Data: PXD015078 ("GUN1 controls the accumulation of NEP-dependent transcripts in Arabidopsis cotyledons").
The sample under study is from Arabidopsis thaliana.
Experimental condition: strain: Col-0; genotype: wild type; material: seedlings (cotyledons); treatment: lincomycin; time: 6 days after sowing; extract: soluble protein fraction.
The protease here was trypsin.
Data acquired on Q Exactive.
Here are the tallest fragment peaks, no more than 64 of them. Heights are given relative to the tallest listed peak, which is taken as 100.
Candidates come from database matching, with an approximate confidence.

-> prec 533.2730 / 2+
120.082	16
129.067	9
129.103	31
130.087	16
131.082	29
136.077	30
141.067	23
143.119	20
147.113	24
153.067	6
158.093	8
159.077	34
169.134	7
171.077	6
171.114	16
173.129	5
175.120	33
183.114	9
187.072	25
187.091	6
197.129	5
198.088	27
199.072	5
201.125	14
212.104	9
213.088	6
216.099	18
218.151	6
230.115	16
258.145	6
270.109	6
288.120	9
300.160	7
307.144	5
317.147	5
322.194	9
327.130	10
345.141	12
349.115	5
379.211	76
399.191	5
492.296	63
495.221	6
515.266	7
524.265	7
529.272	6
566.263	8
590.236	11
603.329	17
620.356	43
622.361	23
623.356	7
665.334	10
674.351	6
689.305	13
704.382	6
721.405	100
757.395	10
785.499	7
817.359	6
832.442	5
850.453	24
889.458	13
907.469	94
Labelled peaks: 175.120 is y1; 379.211 is y3; 492.296 is y4; 620.356 is y5; 721.405 is y6; 850.453 is y7; 907.469 is y8; 159.077 is b2; 216.099 is b3; 345.141 is b4; 158.093 is y1-NH3; 603.329 is y5-NH3; 704.382 is y6-NH3; 832.442 is y7-H2O; 889.458 is y8-H2O; 141.067 is b2-H2O; 198.088 is b3-H2O; 327.130 is b4-H2O; 131.082 is a2; 317.147 is a4; 524.265 is p-H2O^2; 143.119 is internal-IG-CO; 171.114 is internal-IG; 187.072 is internal-GE; 212.104 is internal-TQ-H2O; 230.115 is internal-TQ; 270.109 is internal-TGE-H2O; 288.120 is internal-TGE; 120.082 is imm F
Plausible peptides: {"GTGETQIGFR": "almost certain, 99%"}
Molecular formula: C45H72N14O16
Mass error: +6.0 ppm
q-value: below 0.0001
Observed mass: 1064.531 Da